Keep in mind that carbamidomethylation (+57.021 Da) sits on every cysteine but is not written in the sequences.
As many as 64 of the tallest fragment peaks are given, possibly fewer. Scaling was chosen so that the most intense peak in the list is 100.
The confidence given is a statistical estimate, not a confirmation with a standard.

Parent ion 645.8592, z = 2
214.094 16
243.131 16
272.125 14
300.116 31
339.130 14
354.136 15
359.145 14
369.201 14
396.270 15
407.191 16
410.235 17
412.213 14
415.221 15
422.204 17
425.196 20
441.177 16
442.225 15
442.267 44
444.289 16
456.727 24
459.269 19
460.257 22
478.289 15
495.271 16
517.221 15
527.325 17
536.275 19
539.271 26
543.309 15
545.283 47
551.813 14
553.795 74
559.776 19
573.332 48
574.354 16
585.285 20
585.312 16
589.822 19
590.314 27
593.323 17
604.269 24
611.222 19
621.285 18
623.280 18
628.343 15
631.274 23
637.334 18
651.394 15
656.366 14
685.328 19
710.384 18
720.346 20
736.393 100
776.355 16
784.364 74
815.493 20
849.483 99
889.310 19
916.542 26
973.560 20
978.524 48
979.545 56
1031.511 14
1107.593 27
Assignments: [(573.332, "y5"), (736.393, "y6 +Y"), (849.483, "y7 +L"), (978.524, "y8 +E"), (553.795, "y9²⁺ +Q"), (442.225, "b4"), (1031.511, "b9"), (442.267, "y4-NH3"), (545.283, "y9-NH3²⁺"), (425.196, "b4-NH3"), (637.334, "parent-NH3²⁺")]
Candidates, best first: {"IAQELYNQALK": "almost certain"}
Modified residues: none
Calculated mass: 1289.6980 Da
Bonds covered: 6 of 10
From protein: Ribosomal protein S18 acetylase RimI (SAMN05444388_104285, A0A1M5MTQ0)
Taxon: Flavobacterium johnsoniae
Order not shown by the fragments: I1-A2, N7-A9, L10-K11

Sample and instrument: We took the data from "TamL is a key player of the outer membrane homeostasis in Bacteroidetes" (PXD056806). Sample from Flavobacterium johnsoniae. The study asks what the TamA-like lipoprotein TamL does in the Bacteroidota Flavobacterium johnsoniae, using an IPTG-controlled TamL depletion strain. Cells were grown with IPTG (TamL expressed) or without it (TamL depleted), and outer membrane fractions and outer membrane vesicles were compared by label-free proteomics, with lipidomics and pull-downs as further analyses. The digest was prepared with trypsin. Note that the instrument was timsTOF Pro.